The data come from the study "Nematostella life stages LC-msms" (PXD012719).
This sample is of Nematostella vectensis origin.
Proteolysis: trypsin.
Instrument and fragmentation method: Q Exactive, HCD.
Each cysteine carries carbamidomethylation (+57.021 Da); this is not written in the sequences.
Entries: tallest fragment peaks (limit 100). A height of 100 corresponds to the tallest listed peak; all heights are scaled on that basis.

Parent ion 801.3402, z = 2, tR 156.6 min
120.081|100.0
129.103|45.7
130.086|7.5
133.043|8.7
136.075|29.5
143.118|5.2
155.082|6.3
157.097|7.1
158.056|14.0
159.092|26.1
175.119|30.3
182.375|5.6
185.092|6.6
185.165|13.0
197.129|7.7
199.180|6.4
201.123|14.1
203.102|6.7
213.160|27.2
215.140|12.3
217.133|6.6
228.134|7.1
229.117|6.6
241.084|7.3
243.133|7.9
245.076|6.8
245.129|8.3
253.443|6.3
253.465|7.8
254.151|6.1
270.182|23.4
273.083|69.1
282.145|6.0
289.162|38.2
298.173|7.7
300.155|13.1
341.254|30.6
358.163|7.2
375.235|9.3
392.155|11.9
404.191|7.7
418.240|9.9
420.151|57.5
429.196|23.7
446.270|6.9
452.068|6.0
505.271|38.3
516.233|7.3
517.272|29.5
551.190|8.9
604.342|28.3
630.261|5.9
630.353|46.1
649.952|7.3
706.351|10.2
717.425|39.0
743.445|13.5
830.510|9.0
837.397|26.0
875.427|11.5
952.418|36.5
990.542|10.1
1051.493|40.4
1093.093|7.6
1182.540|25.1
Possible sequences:
- (+43.01)-NDFMVDMMEASLR: 0.85
- another sequence or form: 0.15
Mass error: -1.6 ppm | Share of listed intensity explained: 38% | Backbone bonds with an ion: 10 of 12 | Protein match: Translocon-associated protein subunit alpha (NEMVEDRAFT_v1g90748, A7RRI8) | Residues: 118-130 | Neutral mass: 1600.666 Da | Order taken from the database: M8-E9, S11-L12
Ion assignments: 120.081 is immonium F, 158.056 is b1, 175.119 is y1, 273.083 is b2, 375.235 is y3, 392.155 is a3, 420.151 is b3, 446.270 is y4, 551.190 is b4, 706.351 is y6, 837.397 is y7, 952.418 is y8, 1051.493 is y9, 1182.540 is y10